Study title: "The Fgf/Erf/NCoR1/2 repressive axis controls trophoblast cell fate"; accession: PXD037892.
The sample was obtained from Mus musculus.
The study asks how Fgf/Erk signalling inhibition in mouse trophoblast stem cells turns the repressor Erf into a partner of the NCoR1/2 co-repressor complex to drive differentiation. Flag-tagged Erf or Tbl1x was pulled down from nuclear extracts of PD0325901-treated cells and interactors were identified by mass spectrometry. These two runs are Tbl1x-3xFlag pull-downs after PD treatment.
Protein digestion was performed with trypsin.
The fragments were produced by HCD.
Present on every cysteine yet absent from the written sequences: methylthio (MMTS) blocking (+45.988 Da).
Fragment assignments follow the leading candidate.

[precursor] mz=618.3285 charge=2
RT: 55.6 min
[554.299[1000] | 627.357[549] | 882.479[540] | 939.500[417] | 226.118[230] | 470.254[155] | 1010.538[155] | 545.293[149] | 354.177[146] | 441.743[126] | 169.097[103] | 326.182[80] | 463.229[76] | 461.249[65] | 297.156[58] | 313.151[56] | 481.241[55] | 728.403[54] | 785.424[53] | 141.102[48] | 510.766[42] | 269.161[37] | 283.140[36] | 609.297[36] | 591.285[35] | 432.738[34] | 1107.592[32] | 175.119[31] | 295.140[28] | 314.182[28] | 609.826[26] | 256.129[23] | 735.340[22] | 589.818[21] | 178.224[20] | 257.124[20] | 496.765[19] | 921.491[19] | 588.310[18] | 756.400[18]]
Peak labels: 175.119: y1 +R, 627.357: y7, 314.182: y7^2+, 728.403: y8 +T, 785.424: y9 +G, 882.479: y10 +P, 441.743: y10^2+, 939.500: y11 +G, 470.254: y11^2+, 1010.538: y12 +A, 1107.592: y13 +P, 554.299: y13^2+, 589.818: y14^2+ +A, 226.118: b3 +GAP, 297.156: b4 +A, 354.177: b5 +G, 609.297: b8 +PGT, 432.738: y10-H2O^2+, 921.491: y11-H2O, 461.249: y11-H2O^2+, 496.765: y12-H2O^2+, 545.293: y13-H2O^2+, 591.285: b8-H2O, 269.161: a4, 326.182: a5, 141.102: int(AP-CO), 169.097: int(AP), 256.129: int(PGT), 283.140: int(AGPG), 313.151: int(GPGT), 481.241: int(PAGPGT)
Best hit: GAPAGPGTPGGGLAR
Confidence: almost certain, 99%
Not ruled out: n/a
Modified residues: none
Elemental formula: C52H86N18O17
Explained intensity: 94%
Bond coverage: 9 of 14
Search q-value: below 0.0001
Protein match: MORC family CW-type zinc finger protein 4 (Morc4, Q8BMD7)
Taxon: Mus musculus
Precursor neutral mass: 1234.642 Da
Stretches of unproven order: P9-A14